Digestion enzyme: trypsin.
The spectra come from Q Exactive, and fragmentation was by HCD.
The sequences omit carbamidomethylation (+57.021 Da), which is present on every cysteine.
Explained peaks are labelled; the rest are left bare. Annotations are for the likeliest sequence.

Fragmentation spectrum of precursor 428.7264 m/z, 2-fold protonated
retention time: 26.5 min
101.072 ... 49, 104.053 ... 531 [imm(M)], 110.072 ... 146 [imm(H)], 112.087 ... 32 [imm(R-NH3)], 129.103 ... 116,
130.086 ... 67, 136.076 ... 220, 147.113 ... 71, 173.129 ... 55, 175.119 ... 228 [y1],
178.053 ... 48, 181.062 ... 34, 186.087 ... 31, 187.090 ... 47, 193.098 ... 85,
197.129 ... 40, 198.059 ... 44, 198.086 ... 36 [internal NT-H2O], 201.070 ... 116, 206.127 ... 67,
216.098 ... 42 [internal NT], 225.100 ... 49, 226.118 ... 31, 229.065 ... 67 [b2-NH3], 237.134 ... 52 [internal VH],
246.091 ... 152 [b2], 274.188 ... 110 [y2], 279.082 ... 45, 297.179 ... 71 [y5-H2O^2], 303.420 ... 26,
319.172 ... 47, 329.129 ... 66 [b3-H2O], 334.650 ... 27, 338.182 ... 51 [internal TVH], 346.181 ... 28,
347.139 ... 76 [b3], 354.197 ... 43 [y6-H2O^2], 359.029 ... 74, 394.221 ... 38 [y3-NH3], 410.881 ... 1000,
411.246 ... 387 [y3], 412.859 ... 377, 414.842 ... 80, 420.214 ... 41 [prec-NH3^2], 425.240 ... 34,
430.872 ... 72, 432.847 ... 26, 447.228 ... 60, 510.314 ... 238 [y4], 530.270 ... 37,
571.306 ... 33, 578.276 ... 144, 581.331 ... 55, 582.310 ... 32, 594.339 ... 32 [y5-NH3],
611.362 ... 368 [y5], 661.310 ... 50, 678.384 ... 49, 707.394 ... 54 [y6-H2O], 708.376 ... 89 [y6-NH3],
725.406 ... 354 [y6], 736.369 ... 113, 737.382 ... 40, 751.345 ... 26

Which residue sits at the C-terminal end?
R = arginine.

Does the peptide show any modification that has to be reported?
No, none to report.

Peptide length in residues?
Residue count: 7.

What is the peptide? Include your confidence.
MNTVHVR
How sure: near certain, 99%

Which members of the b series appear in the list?
b2 and b3.